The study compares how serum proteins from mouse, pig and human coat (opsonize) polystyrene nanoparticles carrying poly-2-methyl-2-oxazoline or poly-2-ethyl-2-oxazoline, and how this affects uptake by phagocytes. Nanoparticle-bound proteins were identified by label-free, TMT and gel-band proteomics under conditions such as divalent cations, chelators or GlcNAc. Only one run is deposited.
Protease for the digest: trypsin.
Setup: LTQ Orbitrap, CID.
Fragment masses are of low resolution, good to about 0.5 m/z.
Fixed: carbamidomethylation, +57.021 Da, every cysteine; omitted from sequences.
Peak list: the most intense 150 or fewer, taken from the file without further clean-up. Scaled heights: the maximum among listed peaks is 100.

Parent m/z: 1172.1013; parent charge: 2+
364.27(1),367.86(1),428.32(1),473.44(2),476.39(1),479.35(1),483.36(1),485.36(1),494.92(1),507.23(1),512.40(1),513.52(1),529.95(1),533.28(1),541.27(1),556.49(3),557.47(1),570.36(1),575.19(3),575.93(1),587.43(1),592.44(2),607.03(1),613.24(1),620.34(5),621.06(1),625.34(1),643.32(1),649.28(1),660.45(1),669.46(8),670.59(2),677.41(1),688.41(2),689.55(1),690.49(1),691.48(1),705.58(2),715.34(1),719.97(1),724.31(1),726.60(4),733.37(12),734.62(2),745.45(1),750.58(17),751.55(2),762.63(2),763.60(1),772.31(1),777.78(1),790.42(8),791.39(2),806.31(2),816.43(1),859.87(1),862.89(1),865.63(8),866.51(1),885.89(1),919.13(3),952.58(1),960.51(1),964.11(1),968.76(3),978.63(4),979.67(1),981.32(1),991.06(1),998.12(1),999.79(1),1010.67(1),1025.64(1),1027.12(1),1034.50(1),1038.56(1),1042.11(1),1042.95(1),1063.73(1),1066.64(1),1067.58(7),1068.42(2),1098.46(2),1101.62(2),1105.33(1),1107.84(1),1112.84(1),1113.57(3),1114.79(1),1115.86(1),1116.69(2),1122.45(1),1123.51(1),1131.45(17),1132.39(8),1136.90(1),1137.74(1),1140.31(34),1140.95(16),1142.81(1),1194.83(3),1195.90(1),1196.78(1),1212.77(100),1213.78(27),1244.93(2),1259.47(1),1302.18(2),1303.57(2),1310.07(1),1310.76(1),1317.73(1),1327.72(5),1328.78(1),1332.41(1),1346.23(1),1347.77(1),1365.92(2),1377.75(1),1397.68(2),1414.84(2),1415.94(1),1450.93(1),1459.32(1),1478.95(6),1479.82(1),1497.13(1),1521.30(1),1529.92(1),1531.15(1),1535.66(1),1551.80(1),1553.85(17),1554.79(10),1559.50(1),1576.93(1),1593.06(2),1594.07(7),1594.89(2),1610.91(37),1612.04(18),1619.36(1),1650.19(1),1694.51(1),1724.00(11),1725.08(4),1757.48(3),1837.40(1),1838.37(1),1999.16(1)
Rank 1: FLM[+15.9949]VLLGPEDPHIDYNQLGR - 90%
Mods: oxidation on M3
Share of listed intensity explained: 66%
Bonds covered: 10 of 19
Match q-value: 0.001
Residues the ladder does not order: F1-M3, P8-E9, P11-H12, Y15-R20
Annotated peaks: a5+ = 592.44, b5+ = 620.34, b6+ or y6-NH3+ = 733.37, y6+ = 750.58, y6+ 13C = 751.55, b7+ = 790.42, b7+ 13C = 791.39, y14++ = 806.31, y7+ = 865.63, y7+ 13C = 866.51, y16++ = 919.13, y17++ = 968.76, y8+ = 978.63, y8+ 13C = 979.67, b10-H2O+ = 1113.57, b10+ = 1131.45, b10+ 13C = 1132.39, y10-H2O+ = 1194.83, y10-H2O+ 13C = 1195.90, y10+ = 1212.77, y10+ 13C = 1213.78, y11+ = 1327.72, y11+ 13C = 1328.78, b12+ = 1365.92, b13+ = 1478.95, b13+ 13C = 1479.82, y13+ = 1553.85, y13+ 13C = 1554.79, y14-H2O+ = 1593.06, b14+ = 1594.07, b14+ 13C = 1594.89, y14+ = 1610.91, y14+ 13C = 1612.04, y15+ = 1724.00, y15+ 13C = 1725.08